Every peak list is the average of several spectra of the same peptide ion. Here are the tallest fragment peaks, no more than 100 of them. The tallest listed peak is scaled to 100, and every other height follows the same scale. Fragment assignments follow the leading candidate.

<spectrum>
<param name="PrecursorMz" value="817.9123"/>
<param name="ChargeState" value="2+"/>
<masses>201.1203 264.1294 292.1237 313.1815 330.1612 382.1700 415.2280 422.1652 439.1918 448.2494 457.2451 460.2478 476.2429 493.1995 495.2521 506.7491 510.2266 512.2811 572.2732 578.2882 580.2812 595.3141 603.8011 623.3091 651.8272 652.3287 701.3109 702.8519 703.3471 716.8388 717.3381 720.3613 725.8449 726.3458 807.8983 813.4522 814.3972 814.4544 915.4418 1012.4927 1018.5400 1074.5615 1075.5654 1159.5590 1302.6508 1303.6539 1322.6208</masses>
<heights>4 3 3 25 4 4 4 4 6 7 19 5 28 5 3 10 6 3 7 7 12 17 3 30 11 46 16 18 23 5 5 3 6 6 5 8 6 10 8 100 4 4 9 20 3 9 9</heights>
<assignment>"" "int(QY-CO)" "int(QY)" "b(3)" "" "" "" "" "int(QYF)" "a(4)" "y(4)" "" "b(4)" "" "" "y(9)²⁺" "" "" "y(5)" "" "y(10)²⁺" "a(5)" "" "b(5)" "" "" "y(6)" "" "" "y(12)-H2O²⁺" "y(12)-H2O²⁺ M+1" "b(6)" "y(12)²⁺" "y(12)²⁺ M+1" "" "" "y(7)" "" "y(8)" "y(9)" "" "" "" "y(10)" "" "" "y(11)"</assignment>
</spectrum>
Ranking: {"ALQYFPTIEDPNAR": "99%"}
Mods: none
Molecular formula: C74H111N19O23
Matched intensity: 63%
Bonds covered: 9 of 13
Residues whose order the peaks leave open: A1-L2, P11-R14

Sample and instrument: Organism of origin: Zea mays. Fragmentation by CID.